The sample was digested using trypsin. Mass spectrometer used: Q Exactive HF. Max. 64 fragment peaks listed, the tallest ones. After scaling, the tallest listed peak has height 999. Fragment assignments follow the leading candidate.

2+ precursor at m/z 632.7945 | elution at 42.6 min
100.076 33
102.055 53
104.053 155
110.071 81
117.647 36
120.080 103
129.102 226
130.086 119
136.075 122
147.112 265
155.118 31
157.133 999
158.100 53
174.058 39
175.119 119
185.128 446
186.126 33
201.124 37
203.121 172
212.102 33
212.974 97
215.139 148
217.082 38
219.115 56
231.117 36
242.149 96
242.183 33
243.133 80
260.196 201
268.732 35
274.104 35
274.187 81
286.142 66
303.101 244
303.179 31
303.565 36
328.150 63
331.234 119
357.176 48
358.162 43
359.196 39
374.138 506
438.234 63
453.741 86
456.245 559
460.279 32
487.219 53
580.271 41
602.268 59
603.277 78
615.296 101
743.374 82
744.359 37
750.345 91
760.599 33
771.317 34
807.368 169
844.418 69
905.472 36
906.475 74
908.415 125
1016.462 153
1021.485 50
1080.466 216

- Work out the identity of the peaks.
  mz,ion
104.053,immonium M
120.080,immonium F
129.102,y1-H2O
130.086,y1-NH3
147.112,y1
157.133,a2
185.128,b2
217.082,DT internal
242.149,b3
274.104,GDT internal
357.176,b4
438.234,y4-H2O
456.245,y4
603.277,y5
743.374,y7-CH4SO
750.345,y6
807.368,y7
844.418,y8-CH4SO
908.415,y8
1016.462,y10-CH4SO
1080.466,y10

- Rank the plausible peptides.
  ALGDTGFM(ox)PPDK
ID confidence: 99%

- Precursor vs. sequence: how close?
  The calculated value is m/z 632.7975, and the resulting error is -4.8 ppm.

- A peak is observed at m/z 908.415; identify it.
  mz=908.415; ion=y8; description=the last 8 residues (TGFMPPDK), charge 1+

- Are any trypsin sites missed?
  None present.